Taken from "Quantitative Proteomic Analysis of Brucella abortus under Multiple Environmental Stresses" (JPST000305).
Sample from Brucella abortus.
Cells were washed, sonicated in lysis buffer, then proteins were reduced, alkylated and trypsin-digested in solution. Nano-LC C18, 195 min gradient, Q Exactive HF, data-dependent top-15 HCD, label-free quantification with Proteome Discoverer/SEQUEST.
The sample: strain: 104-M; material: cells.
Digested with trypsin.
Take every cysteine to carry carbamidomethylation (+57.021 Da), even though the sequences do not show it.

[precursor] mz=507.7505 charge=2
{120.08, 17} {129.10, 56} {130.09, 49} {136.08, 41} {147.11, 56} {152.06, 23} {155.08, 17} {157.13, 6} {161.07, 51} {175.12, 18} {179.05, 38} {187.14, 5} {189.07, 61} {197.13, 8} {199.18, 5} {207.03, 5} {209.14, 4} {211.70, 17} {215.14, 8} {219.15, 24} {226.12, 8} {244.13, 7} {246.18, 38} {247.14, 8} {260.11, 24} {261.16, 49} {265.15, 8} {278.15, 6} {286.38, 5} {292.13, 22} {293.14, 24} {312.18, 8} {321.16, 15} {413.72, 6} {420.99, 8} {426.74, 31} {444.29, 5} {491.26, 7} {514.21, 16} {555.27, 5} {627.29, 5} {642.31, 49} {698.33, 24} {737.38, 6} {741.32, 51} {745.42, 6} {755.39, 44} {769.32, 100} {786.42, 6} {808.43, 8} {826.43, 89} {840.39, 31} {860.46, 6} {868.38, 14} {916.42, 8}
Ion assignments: 147.11 y1 +K, 246.18 y2 +V, 555.27 y5 +TGE[+21.9819], 642.31 y6 +S, 755.39 y7 +L, 826.43 y8 +A, 413.72 y8++, 189.07 b2 +GM, 260.11 b3 +A, 769.32 b8, 868.38 b9 +V, 129.10 y1-H2O, 130.09 y1-NH3, 737.38 y7-H2O, 808.43 y8-H2O, 161.07 a2, 741.32 a8, 840.39 a9
Putative peptide: GMALSTGEVK with a sodium ion in place of a proton (+21.982 Da); the site is not settled
Estimated confidence: strong, 90%